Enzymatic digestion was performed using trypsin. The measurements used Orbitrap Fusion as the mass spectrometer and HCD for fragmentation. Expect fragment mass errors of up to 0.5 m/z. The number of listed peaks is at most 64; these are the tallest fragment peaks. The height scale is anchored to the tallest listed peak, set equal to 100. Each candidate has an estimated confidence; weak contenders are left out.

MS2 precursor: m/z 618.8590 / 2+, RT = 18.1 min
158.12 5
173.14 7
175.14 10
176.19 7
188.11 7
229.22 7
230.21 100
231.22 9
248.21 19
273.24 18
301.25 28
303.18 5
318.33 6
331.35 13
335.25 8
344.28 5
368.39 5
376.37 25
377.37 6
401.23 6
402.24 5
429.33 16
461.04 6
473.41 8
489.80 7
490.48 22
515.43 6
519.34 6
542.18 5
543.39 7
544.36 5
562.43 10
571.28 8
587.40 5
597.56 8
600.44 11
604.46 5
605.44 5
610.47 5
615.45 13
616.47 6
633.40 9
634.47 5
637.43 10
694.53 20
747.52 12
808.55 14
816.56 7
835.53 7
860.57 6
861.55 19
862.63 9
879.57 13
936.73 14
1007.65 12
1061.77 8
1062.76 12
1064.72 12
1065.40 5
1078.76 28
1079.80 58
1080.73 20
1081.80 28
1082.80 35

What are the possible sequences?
{"[+229.1629]-AQNGFNK[+229.1629]": 0.99}

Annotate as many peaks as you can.
273.24 → a1
301.25 → b1
376.37 → y1
377.37 → y1+i
429.33 → b2
473.41 → y2-NH3
490.48 → y2
515.43 → a3
543.39 → b3
600.44 → b4
637.43 → y3
694.53 → y4
747.52 → b5
808.55 → y5
861.55 → b6
862.63 → b6+i
936.73 → y6